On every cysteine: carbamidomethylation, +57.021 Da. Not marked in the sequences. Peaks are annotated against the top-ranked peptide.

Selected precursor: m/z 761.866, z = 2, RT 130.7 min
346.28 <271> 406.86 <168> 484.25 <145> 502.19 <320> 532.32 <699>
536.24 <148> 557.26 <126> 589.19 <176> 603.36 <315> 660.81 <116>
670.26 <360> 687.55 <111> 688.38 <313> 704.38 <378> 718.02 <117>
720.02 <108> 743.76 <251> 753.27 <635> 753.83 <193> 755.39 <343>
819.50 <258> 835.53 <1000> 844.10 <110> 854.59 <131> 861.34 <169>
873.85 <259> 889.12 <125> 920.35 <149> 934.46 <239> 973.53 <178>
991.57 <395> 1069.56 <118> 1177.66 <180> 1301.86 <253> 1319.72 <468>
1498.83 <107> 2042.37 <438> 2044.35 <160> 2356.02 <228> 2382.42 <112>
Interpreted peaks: 835.53 -> y8, 532.32 -> y5, 753.27 -> precursor-H2O²⁺, 1319.72 -> b13, 991.57 -> b10, 704.38 -> y7, 670.26 -> b7-H2O, 502.19 -> b5, 603.36 -> y6, 688.38 -> b7, 346.28 -> y4, 819.50 -> b8, 934.46 -> y9, 753.83 -> precursor-NH3²⁺, 1177.66 -> b11, 973.53 -> b10-H2O, 589.19 -> b6, 920.35 -> b9, 484.25 -> b5-H2O, 660.81 -> y13²⁺, 687.55 -> y7-NH3
Possible identities: {"DSEGLSVMTAWAAGK": 0.99}
Modifications: none | Calculated mass: 1521.7133 Da | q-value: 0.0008 | Protein: Acetyl-CoA decarbonylase/synthase complex, subunit gamma (cdhE, A0A975BHJ2) | Organism: Desulfonema magnum | Neutral mass: 1521.717 Da | Order not fixed by the main ion series: D1-S2, E3-L5, G14-K15

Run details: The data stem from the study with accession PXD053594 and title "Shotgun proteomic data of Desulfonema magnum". The sample originates from Desulfonema magnum str. Montpellier. The study asks how the sulfate-reducing Desulfobacteraceae family achieves its broad substrate range, using proteogenomics of six representative species grown on many substrates. This dataset holds shotgun proteomes of Desulfonema magnum cells grown with different single organic substrates (aliphatic acids and aromatic compounds), one run per substrate here. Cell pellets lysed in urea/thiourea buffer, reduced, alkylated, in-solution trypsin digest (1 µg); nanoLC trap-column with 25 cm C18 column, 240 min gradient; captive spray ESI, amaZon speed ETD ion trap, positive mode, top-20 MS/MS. Conditions of this sample: material: cells; medium: butyrate; extract: whole-cell lysate, in-solution tryptic digest (shotgun). Protease: trypsin. Instrument = Bruker Daltonics amaZon series. Fragment masses are of low resolution, good to about 0.5 m/z.